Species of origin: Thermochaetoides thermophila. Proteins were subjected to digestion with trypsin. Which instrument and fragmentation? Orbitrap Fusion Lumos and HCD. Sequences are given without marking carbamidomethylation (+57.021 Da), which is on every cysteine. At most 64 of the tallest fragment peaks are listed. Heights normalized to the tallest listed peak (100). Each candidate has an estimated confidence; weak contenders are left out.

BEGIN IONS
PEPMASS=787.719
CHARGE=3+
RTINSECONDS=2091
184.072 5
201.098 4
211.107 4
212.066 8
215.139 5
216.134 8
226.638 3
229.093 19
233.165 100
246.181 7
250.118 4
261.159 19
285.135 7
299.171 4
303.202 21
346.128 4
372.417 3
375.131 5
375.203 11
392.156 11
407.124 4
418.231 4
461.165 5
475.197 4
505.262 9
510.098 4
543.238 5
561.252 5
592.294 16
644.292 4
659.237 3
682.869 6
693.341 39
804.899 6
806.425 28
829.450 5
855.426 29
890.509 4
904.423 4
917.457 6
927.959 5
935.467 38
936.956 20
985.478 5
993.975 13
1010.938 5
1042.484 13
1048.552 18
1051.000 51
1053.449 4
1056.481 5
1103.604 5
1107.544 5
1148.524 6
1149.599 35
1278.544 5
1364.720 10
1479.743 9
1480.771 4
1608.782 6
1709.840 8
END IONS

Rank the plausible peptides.
1. FINNYTEDSKTIEITSSDGVK: almost certain, 99%

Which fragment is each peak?
201.098 = internal NN-CO, 215.139 = internal TI, 216.134 = internal SK, 229.093 = internal NN, 233.165 = a(2), 246.181 = y(2), 261.159 = b(2), 303.202 = y(3), 375.203 = b(3), 392.156 = internal NNY, 418.231 = y(4), 505.262 = y(5), 592.294 = y(6), 682.869 = y(13)++, 693.341 = y(7), 804.899 = y(15)++, 806.425 = y(8), 855.426 = y(16)++, 917.457 = y(9)-H2O, 927.959 = y(17)-H2O++, 935.467 = y(9), 936.956 = y(17)++, 993.975 = y(18)++, 1042.484 = y(19)-NH3++, 1048.552 = y(10), 1051.000 = y(19)++, 1107.544 = y(20)++, 1149.599 = y(11), 1364.720 = y(13), 1479.743 = y(14), 1608.782 = y(15), 1709.840 = y(16)

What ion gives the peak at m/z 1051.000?
mz=1051.000; ion=y(19)++; description=the last 19 residues (NNYTEDSKTIEITSSDGVK), charge 2+

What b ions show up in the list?
b2 and b3.

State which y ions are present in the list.
y2, y3, y4, y5, y6, y7, y8, y9, y10, y11, y13, y14, y15, y16, y17, y18, y19 and y20.